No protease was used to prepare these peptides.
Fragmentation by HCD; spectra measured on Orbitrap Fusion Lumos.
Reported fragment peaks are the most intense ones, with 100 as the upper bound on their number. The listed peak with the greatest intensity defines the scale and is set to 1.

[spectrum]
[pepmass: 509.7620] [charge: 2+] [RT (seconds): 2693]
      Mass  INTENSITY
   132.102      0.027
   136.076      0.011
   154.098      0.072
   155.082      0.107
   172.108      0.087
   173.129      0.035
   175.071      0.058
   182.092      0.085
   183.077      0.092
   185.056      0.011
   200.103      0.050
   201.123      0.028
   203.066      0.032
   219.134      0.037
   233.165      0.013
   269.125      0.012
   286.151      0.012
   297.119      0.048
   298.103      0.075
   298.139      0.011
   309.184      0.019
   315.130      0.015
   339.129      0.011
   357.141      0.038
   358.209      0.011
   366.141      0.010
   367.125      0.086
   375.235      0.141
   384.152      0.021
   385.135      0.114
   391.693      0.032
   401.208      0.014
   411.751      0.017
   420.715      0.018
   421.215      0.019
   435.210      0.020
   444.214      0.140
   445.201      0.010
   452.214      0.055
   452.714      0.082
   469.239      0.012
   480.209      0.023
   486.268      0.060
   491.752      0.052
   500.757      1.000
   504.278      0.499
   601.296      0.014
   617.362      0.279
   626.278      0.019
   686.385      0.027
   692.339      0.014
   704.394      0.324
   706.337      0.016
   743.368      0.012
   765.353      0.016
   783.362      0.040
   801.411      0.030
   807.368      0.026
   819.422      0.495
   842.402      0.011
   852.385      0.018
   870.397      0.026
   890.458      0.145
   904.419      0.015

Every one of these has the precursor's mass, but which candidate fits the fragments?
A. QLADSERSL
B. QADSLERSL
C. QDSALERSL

B

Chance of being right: 99%
Labelled peaks: 132.102 (y1), 219.134 (y2), 375.235 (y3), 504.278 (y4), 617.362 (y5), 309.184 (y5²⁺), 704.394 (y6), 819.422 (y7), 890.458 (y8), 200.103 (b2), 315.130 (b3), 444.214 (b8²⁺), 201.123 (y2-H2O), 358.209 (y3-NH3), 486.268 (y4-H2O), 686.385 (y6-H2O), 801.411 (y7-H2O), 401.208 (y7-H2O²⁺), 182.092 (b2-H2O), 183.077 (b2-NH3), 297.119 (b3-H2O), 298.103 (b3-NH3), 384.152 (b4-H2O), 385.135 (b4-NH3), 626.278 (b6-H2O), 783.362 (b7-NH3), 391.693 (b7-H2O²⁺), 870.397 (b8-NH3), 435.210 (b8-H2O²⁺), 172.108 (a2), 500.757 (parent-H2O²⁺), 175.071 (int. DS-CO), 185.056 (int. DS-H2O), 203.066 (int. DS), 286.151 (int. ER)